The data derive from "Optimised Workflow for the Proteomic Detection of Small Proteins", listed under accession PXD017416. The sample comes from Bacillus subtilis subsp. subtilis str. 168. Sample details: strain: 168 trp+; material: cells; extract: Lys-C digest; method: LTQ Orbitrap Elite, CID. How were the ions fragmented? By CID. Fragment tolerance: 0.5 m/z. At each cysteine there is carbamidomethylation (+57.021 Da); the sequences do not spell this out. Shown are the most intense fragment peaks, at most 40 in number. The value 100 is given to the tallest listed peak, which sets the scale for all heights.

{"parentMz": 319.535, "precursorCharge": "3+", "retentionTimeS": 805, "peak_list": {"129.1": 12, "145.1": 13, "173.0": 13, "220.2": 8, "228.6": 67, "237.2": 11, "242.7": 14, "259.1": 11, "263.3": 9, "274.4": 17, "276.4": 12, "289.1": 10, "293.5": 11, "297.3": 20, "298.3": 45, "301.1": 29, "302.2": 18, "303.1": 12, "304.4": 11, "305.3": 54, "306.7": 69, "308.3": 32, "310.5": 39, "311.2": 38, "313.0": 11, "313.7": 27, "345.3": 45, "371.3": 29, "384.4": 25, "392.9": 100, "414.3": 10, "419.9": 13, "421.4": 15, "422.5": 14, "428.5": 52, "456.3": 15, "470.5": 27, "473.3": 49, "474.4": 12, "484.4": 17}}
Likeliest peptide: KNQIQVVK
Est. probability: 0.95
Formula: C42H77N13O12
Matched intensity: 26%
From protein: Dihydrolipoyl dehydrogenase (acoL, O34324)
Residues: 102-109
Precursor neutral mass: 955.583 Da
Order taken from the database: K1-Q3, V6-K8
Peaks accounted for: 237.2 -> y4 2+ | 242.7 -> b4 2+ | 306.7 -> b5 2+ | 313.7 -> precursor-H2O 3+ | 345.3 -> y3 | 371.3 -> b3 | 473.3 -> y4 | 474.4 -> y4 13C | 484.4 -> b4